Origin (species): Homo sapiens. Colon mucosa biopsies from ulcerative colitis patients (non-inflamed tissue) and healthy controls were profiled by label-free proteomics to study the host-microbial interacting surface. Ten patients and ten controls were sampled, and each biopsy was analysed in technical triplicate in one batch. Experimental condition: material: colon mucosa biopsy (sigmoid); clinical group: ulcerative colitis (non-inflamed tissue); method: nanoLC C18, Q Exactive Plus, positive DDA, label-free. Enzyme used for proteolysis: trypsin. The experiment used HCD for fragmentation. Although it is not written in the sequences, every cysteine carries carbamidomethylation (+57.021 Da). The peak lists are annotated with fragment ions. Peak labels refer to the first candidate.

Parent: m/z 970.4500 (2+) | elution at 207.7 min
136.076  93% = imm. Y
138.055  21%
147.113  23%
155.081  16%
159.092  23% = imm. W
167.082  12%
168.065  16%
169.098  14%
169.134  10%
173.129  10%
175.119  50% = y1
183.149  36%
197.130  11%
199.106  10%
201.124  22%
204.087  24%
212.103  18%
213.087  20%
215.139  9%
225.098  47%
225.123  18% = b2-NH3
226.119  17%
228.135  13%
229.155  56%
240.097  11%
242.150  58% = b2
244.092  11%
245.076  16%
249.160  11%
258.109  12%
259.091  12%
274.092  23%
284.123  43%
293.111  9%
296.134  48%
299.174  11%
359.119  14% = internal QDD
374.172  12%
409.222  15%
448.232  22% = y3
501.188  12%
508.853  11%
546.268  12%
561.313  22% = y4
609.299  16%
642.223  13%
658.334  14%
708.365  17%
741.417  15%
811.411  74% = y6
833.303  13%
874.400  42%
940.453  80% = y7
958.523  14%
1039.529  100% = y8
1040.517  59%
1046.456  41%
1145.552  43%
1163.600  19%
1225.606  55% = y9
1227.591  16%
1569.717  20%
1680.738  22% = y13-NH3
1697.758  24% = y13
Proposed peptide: LQQDDNWVESYLSWR selected as M+1
Match probability: 85%
PTMs: none
Formula: C87H123N23O28
Theoretical neutral mass: 1937.8908 Da
Explained intensity: 39%
Backbone bonds with an ion: 8 of 14
Protein match: Motile sperm domain-containing protein 2 (MOSPD2, Q8NHP6)
Organism: Homo sapiens
Neutral mass: 1938.885 Da (M+1 peak)